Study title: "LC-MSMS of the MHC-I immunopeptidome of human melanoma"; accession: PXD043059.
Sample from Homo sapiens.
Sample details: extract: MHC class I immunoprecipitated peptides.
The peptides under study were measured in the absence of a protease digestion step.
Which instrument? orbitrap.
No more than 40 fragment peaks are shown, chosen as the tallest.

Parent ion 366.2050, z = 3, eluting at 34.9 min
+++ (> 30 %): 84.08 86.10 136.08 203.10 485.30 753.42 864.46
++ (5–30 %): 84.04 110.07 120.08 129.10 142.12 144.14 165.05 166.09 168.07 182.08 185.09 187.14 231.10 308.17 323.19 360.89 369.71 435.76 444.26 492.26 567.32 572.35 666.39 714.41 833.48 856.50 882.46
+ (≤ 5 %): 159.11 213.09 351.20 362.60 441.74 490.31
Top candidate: LTESVTRKY
Confidence: confident, 99%
Other possibilities: none
Chemical formula: C48H81N13O16 | Calculated mass: 1095.5924 Da | Precursor mass error: +0.7 ppm | Explained intensity: 67% | Bonds covered: 6 of 8 | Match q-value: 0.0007 | Source protein: Mitogen-activated protein kinase kinase kinase 3 (MAP3K3, Q99759) | Protein positions: 461-469 | Protein's organism: Homo sapiens | Precursor neutral mass: 1095.593 Da
Annotated peaks:
- imm E-H2O, 84.04
- imm K-NH3, 84.08
- imm L/I, 86.10
- imm Y, 136.08
- y1, 182.08
- a2, 187.14
- int TE-CO, 203.10
- int TE-H2O, 213.09
- int TE, 231.10
- y7^2, 441.74
- int SVTR, 444.26
- y8^2, 492.26
- y4, 567.32
- y5, 666.39
- y6, 753.42
- y7-H2O, 864.46
- y7, 882.46